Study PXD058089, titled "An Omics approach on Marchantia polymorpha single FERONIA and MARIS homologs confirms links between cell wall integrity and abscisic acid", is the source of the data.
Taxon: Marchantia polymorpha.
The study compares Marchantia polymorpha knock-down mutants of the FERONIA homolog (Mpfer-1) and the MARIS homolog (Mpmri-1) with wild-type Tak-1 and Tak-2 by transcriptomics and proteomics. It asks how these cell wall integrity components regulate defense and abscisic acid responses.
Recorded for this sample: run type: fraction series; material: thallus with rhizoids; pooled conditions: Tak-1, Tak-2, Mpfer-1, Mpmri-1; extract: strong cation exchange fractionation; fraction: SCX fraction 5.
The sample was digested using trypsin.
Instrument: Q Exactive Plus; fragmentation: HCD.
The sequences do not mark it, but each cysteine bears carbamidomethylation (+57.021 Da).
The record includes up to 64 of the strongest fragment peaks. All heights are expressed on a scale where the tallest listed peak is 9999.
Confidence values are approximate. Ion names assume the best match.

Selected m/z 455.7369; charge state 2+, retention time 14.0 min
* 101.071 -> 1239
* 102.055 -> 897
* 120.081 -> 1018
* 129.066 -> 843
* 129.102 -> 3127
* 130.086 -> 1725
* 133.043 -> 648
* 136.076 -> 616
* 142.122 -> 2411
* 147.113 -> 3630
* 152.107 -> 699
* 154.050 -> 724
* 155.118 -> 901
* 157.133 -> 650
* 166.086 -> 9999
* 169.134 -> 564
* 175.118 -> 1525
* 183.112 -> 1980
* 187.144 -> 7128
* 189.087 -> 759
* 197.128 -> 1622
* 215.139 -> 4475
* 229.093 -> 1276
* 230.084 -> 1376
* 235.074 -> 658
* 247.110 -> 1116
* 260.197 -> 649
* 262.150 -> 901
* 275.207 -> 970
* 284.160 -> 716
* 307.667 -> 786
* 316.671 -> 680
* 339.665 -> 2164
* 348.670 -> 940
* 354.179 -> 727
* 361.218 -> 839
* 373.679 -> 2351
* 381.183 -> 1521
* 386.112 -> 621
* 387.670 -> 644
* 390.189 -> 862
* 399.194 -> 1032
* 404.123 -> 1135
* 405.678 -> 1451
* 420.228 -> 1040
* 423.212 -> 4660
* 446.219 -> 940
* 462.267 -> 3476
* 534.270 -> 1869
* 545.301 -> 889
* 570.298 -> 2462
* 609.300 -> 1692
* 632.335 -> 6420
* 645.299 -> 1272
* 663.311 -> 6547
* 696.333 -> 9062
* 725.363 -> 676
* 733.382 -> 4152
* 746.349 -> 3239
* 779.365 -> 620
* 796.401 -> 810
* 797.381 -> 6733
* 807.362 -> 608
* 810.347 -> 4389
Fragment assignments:
- 696.33: y6+
- 187.14: a2+
- 797.38: y7+
- 632.34: y6-CH4SO+
- 215.14: b2+
- 733.38: y7-CH4SO+
- 462.27: y4+
- 339.67: y6-H2O++
- 609.30: y5+
- 197.13: b2-H2O+
- 175.12: y1+
- 399.19: y7++
- 348.67: y6++
- 262.15: y2+
- 545.30: y5-CH4SO+
- 390.19: y7-H2O++
- 361.22: y3+
- 284.16: b3-H2O+
- 316.67: y6-CH4SO++
- 779.37: y7-H2O+
Proposed sequence: ITSM(ox)TVSR, very high, 99%
Calculated monoisotopic mass: 909.4590 Da
Precursor mass error: +0.3 ppm
Intensity explained: 42%
Cleavages seen: 7 of 7
Order not fixed by the main ion series: none
Probable second peptide in the scan: VM(ox)ENCLK [z=2] - y1+ 147.11, b2+ 247.11, y2+ 260.20, y3+ 420.23, y4+ 534.27, y5+ 663.31, y6+ 810.35